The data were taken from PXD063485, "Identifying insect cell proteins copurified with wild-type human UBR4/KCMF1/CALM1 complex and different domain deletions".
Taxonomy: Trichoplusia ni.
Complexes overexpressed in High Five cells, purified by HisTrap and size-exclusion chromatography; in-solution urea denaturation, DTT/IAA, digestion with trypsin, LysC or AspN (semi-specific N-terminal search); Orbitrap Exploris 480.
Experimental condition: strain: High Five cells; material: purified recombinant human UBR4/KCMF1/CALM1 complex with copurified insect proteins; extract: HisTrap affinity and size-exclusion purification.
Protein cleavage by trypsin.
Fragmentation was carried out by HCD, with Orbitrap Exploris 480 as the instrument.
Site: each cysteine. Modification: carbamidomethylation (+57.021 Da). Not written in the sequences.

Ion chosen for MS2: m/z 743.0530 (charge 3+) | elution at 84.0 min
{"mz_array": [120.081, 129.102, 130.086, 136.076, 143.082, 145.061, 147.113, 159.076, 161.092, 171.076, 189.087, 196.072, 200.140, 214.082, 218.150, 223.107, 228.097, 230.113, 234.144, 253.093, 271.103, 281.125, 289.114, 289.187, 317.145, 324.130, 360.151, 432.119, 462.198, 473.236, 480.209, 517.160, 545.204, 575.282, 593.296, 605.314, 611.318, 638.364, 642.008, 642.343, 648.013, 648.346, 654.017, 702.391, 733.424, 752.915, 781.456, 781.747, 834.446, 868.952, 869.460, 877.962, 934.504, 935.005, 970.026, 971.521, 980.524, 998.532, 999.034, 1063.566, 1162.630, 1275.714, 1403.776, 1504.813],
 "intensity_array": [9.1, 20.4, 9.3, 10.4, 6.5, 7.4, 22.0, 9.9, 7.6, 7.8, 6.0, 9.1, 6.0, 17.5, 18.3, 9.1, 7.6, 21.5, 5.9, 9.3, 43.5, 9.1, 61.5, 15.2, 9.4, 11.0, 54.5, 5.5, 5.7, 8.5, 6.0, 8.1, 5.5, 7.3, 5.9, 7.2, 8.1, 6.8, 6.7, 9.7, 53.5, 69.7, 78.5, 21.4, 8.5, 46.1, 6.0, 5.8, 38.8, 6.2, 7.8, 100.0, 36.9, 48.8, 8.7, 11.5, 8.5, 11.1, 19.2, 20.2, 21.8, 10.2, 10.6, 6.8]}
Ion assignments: 147.113 (y1); 218.150 (y2); 289.187 (y3); 1063.566 (y10); 1162.630 (y11); 1275.714 (y12); 638.364 (y12²⁺); 1403.776 (y14); 702.391 (y14²⁺); 1504.813 (y15); 752.915 (y15²⁺); 834.446 (y16²⁺); 877.962 (y17²⁺); 934.504 (y18²⁺); 970.026 (y19²⁺); 998.532 (y20²⁺); 289.114 (b3); 360.151 (b4); 473.236 (b5); 129.102 (y1-H2O); 130.086 (y1-NH3); 200.140 (y2-H2O); 868.952 (y17-H2O²⁺); 214.082 (b2-H2O); 271.103 (b3-H2O); 143.082 (int AA); 159.076 (int TG); 230.113 (int TGA); 120.081 (F immonium); 136.076 (Y immonium); 869.460 (y17-H2O²⁺ iso1); 935.005 (y18²⁺ iso1); 999.034 (y20²⁺ iso1)
Candidate sequences: {"[Carbamyl]-STGALSYTGAIVGARQNTFAAK": "90%"}
PTMs: carbamylation on the N-terminus | Molecular formula: C96H155N29O32 | Theoretical neutral mass: 2226.1393 Da | Precursor error: -1.0 ppm | Share of listed intensity explained: 64% | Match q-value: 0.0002 | Protein match: Ankyrin repeat domain-containing protein 17 isoform X1 (LOC113496677, A0A7E5VUF2) | Protein positions: 2090-2111 | Species: Trichoplusia ni | Precursor neutral mass: 2226.137 Da